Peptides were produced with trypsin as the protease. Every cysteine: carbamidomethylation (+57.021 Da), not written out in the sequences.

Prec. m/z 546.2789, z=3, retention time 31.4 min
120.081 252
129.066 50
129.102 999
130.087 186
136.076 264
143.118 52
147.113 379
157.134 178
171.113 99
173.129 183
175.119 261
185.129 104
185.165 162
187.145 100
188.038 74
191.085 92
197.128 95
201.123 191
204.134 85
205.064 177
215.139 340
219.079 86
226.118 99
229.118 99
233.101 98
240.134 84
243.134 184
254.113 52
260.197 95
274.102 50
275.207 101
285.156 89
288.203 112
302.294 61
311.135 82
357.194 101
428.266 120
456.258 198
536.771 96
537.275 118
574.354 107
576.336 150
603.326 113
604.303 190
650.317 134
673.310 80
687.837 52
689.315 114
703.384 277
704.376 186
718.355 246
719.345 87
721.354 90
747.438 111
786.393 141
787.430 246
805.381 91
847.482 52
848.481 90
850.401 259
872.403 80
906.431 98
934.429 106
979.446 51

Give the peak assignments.
y1 at 147.113, y2 at 260.197, y5 at 574.354, b3 at 357.194, b4 at 456.258, b5 at 603.326, b6 at 718.355, b7 at 805.381, b8 at 934.429, b12^2 at 689.315, y1-H2O at 129.102, y1-NH3 at 130.087, a8 at 906.431, F immonium at 120.081

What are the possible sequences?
{"AREVFDSEEGKELK": "firm, 99%"}
Apparently also in the isolation window: LEEAM[Oxidation]DAGIK (2+), giving b2 at 243.134, y6 at 650.317, y7 at 721.354, y8 at 850.401, y9 at 979.446